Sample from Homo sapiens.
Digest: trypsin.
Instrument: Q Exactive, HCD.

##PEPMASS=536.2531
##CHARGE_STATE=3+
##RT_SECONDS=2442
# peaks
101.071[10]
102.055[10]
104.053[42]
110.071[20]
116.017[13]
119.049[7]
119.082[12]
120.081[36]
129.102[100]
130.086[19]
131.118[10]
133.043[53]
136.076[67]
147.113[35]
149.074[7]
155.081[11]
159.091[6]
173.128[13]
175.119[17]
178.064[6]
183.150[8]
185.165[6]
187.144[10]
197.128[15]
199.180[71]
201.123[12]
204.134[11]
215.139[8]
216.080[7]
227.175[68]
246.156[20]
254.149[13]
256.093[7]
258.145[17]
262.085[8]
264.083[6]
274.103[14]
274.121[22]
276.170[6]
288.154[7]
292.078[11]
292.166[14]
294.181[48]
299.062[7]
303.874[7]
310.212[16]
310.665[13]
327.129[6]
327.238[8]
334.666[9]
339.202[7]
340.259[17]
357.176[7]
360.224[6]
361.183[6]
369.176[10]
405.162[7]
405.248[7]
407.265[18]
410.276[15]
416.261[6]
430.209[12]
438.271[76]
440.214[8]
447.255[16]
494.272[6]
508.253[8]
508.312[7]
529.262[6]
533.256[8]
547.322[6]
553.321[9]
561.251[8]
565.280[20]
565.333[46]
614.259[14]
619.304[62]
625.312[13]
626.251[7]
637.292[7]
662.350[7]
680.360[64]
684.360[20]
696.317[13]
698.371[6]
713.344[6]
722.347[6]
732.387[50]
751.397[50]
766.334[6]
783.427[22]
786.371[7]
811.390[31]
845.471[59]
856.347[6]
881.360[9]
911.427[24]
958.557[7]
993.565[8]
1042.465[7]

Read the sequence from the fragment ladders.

Neutral precursor mass: 1605.737 Da, from m/z 536.2531 at charge 3+.

Starting from water plus a proton (19.018), the y series reads from the C-terminus:
y1 147.113: +128.095 = K
y2 294.181: +147.068 = F
y3 407.265: +113.084 = L/I
y4 508.312: +101.047 = T
y5 565.333: +57.021 = G
y6 680.360: +115.027 = D
y7 751.397: +71.037 = A
y8 911.427: +160.030 = C(+57.02)
y9 1042.465: +131.038 = M
Intact peptide (MH+) less the final y ion: 564.28 = a stretch that the mass alone does not identify

b ladder (N-terminus first), start = proton (1.007):
b2 292.166: +291.159 = a gap (could be K + Y, in either order)
b3 405.248: +113.082 = L/I
b4 565.280: +160.032 = C(+57.02)
b5 696.317: +131.037 = M
b6 856.347: +160.030 = C(+57.02)

Putting the steps together: {291.159}LC[+57.0215]MC[+57.0215]ADGTLFK. This is not a full sequence. Each L may be isoleucine.

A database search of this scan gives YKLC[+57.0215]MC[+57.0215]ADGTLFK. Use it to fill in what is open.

YK accounts for the 291.159 gap (calc. 291.158).
Its calculated mass is 1605.735 Da, and the precursor gives 1605.737.

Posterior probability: 99%
Marked peaks:
129.102	y1-H2O
136.076	imm. Y
680.360	y6
133.043	imm. C(cam)
751.397	y7
294.181	y2
565.333	y5
104.053	imm. M
120.081	imm. F
147.113	y1
911.427	y8
565.280	b4
130.086	y1-NH3
407.265	y3
292.166	b2
274.103	int(DGT)
696.317	b5
204.134	y3++
533.256	int(KLC[+57.0215]M)
405.162	int(LC[+57.0215]M)
508.312	y4
1042.465	y9
256.093	int(DGT-H2O)
405.248	b3
662.350	y6-H2O
276.170	y2-H2O
547.322	y5-H2O
722.347	y12++
856.347	b6